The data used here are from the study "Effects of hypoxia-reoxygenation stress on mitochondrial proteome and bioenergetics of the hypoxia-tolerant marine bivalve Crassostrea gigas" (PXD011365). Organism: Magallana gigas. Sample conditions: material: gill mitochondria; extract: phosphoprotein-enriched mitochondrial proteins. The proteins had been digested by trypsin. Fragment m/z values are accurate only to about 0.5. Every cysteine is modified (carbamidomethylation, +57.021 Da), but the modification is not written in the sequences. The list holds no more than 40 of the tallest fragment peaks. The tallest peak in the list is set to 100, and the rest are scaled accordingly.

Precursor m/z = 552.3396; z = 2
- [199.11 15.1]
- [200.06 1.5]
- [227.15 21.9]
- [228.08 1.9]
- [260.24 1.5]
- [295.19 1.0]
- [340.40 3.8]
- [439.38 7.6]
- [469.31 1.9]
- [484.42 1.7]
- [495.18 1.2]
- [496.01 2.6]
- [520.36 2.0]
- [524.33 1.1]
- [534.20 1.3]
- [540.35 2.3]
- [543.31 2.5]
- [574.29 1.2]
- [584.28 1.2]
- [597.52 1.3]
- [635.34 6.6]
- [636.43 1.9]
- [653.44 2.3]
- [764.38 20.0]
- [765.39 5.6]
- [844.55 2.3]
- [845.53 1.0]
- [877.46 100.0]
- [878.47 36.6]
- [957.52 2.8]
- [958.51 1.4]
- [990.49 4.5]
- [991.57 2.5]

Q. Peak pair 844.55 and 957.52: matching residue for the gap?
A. A difference of 112.97 is observed; it matches leucine or isoleucine (L/I), residue mass 113.08.

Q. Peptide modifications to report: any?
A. No, none.

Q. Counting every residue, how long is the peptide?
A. The peptide is 9 residues long.

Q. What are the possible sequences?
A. ILLEDFLLK, 99%

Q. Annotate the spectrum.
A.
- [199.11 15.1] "a2+"
- [200.06 1.5] "?"
- [227.15 21.9] "b2+"
- [228.08 1.9] "?"
- [260.24 1.5] "?"
- [295.19 1.0] "?"
- [340.40 3.8] "b3+"
- [439.38 7.6] "y7++"
- [469.31 1.9] "b4+"
- [484.42 1.7] "?"
- [495.18 1.2] "?"
- [496.01 2.6] "y8++"
- [520.36 2.0] "?"
- [524.33 1.1] "?"
- [534.20 1.3] "?"
- [540.35 2.3] "?"
- [543.31 2.5] "precursor-H2O++"
- [574.29 1.2] "?"
- [584.28 1.2] "b5+"
- [597.52 1.3] "?"
- [635.34 6.6] "y5+"
- [636.43 1.9] "y5+ iso1"
- [653.44 2.3] "?"
- [764.38 20.0] "y6+"
- [765.39 5.6] "y6+ iso1"
- [844.55 2.3] "b7+"
- [845.53 1.0] "b7+ iso1"
- [877.46 100.0] "y7+"
- [878.47 36.6] "y7+ iso1"
- [957.52 2.8] "b8+"
- [958.51 1.4] "b8+ iso1"
- [990.49 4.5] "y8+"
- [991.57 2.5] "y8+ iso1"

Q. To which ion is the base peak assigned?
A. At m/z 877.46: y7+, corresponding to the last 7 residues (LEDFLLK), charge 1+.

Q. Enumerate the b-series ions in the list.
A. b2, b3, b4, b5, b7 and b8.

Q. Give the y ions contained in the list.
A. y5, y6, y7 and y8.